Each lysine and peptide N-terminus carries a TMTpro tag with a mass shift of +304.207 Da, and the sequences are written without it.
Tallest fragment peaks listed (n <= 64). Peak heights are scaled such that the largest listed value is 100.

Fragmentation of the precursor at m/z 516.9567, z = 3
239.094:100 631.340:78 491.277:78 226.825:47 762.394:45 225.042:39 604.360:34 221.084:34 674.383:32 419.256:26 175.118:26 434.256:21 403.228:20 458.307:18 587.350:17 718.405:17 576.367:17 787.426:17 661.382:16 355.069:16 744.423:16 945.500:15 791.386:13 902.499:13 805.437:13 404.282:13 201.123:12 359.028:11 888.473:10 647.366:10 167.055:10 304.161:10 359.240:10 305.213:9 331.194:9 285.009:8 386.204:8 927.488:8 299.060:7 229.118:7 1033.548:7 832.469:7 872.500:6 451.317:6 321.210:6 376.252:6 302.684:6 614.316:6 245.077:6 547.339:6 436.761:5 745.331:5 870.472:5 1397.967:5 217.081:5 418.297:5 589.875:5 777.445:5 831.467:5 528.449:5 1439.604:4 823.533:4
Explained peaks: 175.118 y1, 304.161 y2, 403.228 y3, 631.340 y5, 744.423 y6, 888.473 y8, 945.500 y9, 434.256 b1, 491.277 b2, 604.360 b3, 661.382 b4, 718.405 b5, 805.437 b6, 1033.548 b8, 386.204 y3-NH3, 614.316 y5-NH3, 870.472 y8-H2O, 927.488 y9-H2O, 787.426 b6-H2O, 576.367 a3, 777.445 a6, 201.123 int. SL, 229.118 int. LD, 305.213 tag ion
Best hit: EGLGGSLDLVER
Probability: 99%
PTMs: only the fixed ones | Molecular formula: C60[13C]7H114N16[15N]2O23 | Calculated monoisotopic mass: 1547.8480 Da | Precursor error: +0.2 ppm | Explained intensity: 44% | Bond coverage: 11 of 11 | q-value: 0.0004 | Neutral mass: 1547.848 Da | Residues whose order the peaks leave open: none

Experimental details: Protease: trypsin. Acquired on Orbitrap Fusion Lumos.